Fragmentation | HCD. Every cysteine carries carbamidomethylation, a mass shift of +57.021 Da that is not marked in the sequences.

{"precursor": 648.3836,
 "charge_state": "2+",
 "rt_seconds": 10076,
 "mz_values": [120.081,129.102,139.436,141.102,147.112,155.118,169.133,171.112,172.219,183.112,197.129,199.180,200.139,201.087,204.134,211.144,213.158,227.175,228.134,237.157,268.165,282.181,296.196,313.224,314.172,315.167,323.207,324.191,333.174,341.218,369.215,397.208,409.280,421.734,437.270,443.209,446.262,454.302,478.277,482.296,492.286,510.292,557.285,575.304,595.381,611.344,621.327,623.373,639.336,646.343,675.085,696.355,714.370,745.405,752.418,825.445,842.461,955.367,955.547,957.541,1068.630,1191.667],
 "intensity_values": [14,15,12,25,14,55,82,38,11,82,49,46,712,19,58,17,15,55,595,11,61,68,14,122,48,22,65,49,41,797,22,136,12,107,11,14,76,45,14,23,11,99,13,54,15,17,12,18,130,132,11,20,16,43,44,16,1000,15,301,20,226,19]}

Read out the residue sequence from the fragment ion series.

Precursor m/z 648.3836, charge 2+, neutral mass 1294.753 Da.

y ions: C-terminus first, starting mass water plus a proton (19.018):
y1 147.112: +128.094 = K
y2 204.134: +57.022 = G
y3 333.174: +129.040 = E
y4 446.262: +113.088 = L/I
y5 575.304: +129.042 = E
y6 646.343: +71.039 = A
y7 745.405: +99.062 = V
y8 842.461: +97.056 = P
y9 955.547: +113.086 = L/I
y10 1068.630: +113.083 = L/I
Subtract the last y ion from the whole peptide (MH+): 227.13 = possibly A + R, or L/I + N, or Q + V (order not shown)

b ions read from the N-terminal end; the starting point is a proton (1.007):
b2 228.134: +227.127 = possibly A + R, or L/I + N, or Q + V (order not shown)
b3 341.218: +113.084 = L/I
b4 454.302: +113.084 = L/I

Sequence with mass gaps: [227.127 Da]LLPVAELEGK. Any L could be I.

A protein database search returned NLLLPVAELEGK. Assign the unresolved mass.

227.127: NL, 227.127 by calculation
Its calculated mass is 1294.750 Da, and the precursor gives 1294.753.

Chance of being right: 99%
Interpreted peaks: 129.102 = y1-H2O, 147.112 = y1, 169.133 = int PV-CO, 171.112 = int VA, 197.129 = int PV, 199.180 = int LL-CO, 200.139 = a2, 201.087 = int AE, 204.134 = y2, 211.144 = int LP, 227.175 = int LL, 228.134 = b2, 268.165 = int PVA, 313.224 = a3, 314.172 = int AEL, 315.167 = y3-H2O, 323.207 = b3-H2O, 324.191 = b3-NH3, 333.174 = y3, 341.218 = b3, 397.208 = int PVAE, 421.734 = y8++, 446.262 = y4, 454.302 = b4, 478.277 = y9++, 510.292 = int PVAEL, 575.304 = y5, 639.336 = int PVAELE, 646.343 = y6, 745.405 = y7, 842.461 = y8, 955.547 = y9, 1068.630 = y10